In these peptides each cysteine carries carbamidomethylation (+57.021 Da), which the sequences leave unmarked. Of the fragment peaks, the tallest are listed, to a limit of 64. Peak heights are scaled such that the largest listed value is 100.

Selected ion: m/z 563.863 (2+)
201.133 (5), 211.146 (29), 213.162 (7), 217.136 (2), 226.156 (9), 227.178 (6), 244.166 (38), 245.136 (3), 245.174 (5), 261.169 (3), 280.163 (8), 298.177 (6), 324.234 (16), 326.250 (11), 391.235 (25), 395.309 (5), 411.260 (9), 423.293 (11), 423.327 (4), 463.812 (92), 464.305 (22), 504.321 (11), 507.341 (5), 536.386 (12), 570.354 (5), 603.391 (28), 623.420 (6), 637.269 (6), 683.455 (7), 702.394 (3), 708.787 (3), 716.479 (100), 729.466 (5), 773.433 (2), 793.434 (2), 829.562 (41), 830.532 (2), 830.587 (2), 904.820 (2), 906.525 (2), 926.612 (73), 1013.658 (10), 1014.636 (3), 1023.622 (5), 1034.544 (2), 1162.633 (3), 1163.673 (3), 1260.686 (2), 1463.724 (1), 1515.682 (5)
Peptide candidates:
#1 LSPIIVLFPK, probability 99%
Explained intensity: 77%; Backbone bonds with an ion: 8 of 9; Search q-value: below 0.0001; Measured neutral mass: 1125.711 Da
Annotation:
- PI internal, 211.146
- IV internal, 213.162
- y2-H2O, 226.156
- II internal, 227.178
- y2, 244.166
- b3-H2O, 280.163
- b3, 298.177
- y3, 391.235
- b4, 411.260
- y8^2, 463.812
- y4, 504.321
- PIIVL internal, 536.386
- y5, 603.391
- b6, 623.420
- PIIVLF internal, 683.455
- y6, 716.479
- y7, 829.562
- y8, 926.612
- y9, 1013.658

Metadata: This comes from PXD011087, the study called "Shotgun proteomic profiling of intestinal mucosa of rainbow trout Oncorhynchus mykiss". Taxon: Oncorhynchus mykiss. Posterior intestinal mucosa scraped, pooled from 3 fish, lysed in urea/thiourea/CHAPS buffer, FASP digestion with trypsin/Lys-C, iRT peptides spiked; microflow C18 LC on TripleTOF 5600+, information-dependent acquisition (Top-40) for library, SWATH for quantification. Sample details: material: posterior intestinal mucosa; treatment: Yersinia ruckeri biotype 2 (A7959-11) bath exposure; time: 3 days post exposure; extract: FASP tryptic digest. Protease: trypsin. Spectra were acquired on TripleTOF 5600.